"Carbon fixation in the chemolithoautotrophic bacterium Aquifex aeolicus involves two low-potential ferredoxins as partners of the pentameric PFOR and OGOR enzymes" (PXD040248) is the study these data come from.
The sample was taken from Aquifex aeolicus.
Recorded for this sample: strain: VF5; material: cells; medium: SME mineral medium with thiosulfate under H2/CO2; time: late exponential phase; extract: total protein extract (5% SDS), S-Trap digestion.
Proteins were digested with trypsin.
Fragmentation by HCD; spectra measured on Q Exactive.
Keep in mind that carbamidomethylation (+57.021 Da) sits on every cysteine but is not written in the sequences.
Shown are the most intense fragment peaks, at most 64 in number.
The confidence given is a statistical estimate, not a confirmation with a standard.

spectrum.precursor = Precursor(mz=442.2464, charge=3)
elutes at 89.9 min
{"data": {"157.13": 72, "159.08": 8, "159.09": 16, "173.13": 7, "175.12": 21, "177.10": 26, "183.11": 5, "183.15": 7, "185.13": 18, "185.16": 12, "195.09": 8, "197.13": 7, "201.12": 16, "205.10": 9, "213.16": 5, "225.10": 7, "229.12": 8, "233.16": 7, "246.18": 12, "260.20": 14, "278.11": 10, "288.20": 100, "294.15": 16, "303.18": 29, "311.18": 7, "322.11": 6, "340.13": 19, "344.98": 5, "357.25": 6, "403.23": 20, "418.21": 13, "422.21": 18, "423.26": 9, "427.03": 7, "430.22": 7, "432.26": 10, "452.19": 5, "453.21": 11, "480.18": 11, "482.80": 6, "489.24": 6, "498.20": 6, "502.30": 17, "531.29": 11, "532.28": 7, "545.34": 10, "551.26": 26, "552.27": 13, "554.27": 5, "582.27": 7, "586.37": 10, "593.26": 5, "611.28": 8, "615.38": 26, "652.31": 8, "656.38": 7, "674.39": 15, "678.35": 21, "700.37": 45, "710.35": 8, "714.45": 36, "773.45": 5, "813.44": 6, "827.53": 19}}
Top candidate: GTDSHIVLVDLR
Conf.: near certain
Mods: none; Chemical formula: C57H97N17O19; Calculated mass: 1323.7147 Da; Matched intensity: 35%; Bond coverage: 9 of 11; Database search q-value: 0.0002; Source protein: Serine hydroxymethyltransferase (glyA, O66776); Position in protein: 307-318; Organism: Aquifex aeolicus; Observed mass: 1323.717 Da; Order not shown by the fragments: G1-T2, D3-S4
Peak labels: {"159.08": "b2", "175.12": "y1", "288.20": "y2", "322.11": "internal DSH-18", "340.13": "internal DSH", "403.23": "y3", "453.21": "internal DSHI", "480.18": "b5-18", "482.80": "y8^2", "498.20": "b5", "502.30": "y4", "593.26": "b6-18", "611.28": "b6", "615.38": "y5", "710.35": "b7", "714.45": "y6", "827.53": "y7"}